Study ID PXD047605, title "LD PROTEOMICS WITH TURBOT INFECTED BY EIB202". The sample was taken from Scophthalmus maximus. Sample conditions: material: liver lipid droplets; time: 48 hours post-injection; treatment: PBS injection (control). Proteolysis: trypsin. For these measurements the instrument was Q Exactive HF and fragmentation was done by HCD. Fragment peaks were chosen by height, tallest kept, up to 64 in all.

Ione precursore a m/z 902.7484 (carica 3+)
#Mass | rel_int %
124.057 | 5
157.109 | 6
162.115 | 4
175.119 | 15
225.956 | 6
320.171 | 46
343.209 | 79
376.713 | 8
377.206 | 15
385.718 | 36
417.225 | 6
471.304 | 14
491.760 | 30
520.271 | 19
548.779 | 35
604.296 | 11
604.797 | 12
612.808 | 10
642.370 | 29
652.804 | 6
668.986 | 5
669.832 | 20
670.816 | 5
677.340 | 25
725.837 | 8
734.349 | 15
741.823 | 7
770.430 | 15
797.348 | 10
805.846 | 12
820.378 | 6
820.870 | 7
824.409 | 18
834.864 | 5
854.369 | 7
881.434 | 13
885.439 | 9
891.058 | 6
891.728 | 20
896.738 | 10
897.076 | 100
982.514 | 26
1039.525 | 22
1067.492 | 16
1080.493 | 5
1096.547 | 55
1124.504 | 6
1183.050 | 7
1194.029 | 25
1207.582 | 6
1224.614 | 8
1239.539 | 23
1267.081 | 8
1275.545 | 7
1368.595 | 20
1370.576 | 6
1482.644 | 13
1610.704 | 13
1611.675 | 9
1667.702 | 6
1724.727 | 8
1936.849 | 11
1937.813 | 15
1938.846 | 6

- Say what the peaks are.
  897.076 is precursor-NH3+++, 343.209 is y_3+, 1096.547 is y_11+, 320.171 is b_2+, 385.718 is y_7++, 548.779 is y_11++, 491.760 is y_9++, 642.370 is y_6+, 982.514 is y_9+, 1194.029 is y_23++, 677.340 is b_5+, 1239.539 is b_11+, 1039.525 is y_10+, 1368.595 is b_12+, 669.832 is y_13++, 520.271 is y_10++, 824.409 is b_6+, 1067.492 is b_9+, 175.119 is y_1+, 734.349 is y_14++, 377.206 is y_7-NH3++, 770.430 is y_7+, 471.304 is y_4+, 1610.704 is b_14+, 1482.644 is b_13+, 881.434 is b_7+, 805.846 is b_14++, 604.797 is y_12-NH3++ iso1, 604.296 is y_12-NH3++, 612.808 is y_12++, 896.738 is precursor-H2O+++, 797.348 is b_14-NH3++, 885.439 is y_8+, 1224.614 is y_12+, 725.837 is y_14-NH3++, 1724.727 is b_16+, 854.369 is b_16-NH3++, 741.823 is b_13++, 1275.545 is y_24++, 417.225 is b_3+, 1207.582 is y_12-NH3+, 1667.702 is b_15+, 1124.504 is b_10+, 820.378 is y_16++, 157.109 is y_1-H2O+

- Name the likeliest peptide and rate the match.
  RYPPYFGGEGDENQGGPDQGNKPAR (prob. 99%)

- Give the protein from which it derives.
  Nuclease-sensitive element-binding protein 1 isoform 2 (SMAX5B_003263, A0A2U9C2Y7), residues 190 to 214; it is shared, with other genes numbering 3.